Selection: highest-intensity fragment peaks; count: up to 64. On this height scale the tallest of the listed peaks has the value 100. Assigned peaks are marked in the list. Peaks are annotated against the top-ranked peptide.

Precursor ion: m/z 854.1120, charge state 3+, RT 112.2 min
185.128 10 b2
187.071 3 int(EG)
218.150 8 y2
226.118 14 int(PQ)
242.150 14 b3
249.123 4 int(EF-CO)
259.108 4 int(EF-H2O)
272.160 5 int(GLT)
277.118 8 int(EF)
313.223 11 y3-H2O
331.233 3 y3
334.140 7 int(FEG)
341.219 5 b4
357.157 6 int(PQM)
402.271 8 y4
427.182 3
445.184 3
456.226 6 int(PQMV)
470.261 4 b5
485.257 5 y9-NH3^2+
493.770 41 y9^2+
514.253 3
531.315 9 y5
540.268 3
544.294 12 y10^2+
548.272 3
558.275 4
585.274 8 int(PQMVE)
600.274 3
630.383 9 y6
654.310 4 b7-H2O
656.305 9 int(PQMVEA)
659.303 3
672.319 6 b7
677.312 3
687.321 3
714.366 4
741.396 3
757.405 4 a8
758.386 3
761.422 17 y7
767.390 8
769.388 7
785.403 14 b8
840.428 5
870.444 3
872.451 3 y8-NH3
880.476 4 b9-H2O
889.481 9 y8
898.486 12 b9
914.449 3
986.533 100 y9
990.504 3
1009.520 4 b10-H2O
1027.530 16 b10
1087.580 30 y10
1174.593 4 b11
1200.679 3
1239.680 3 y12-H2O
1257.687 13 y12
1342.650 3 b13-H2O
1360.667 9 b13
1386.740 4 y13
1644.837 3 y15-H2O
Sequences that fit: {"ALGVEDSLIEFEGLTPQMVEALAK": 0.99}
PTMs: none | Chemical formula: C114H186N26O38S | Calculated monoisotopic mass: 2559.3142 Da | Bonds covered: 20 of 23 | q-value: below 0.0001 | Protein's organism: Paracoccus denitrificans | Order taken from the database: A1-L2, D6-S7, A23-K24

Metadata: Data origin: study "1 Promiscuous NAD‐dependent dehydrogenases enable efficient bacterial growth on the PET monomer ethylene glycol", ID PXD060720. The analysed material came from Paracoccus denitrificans SD1. The digestion used trypsin. Instrument used: Orbitrap Exploris 480. Fragmentation used: HCD.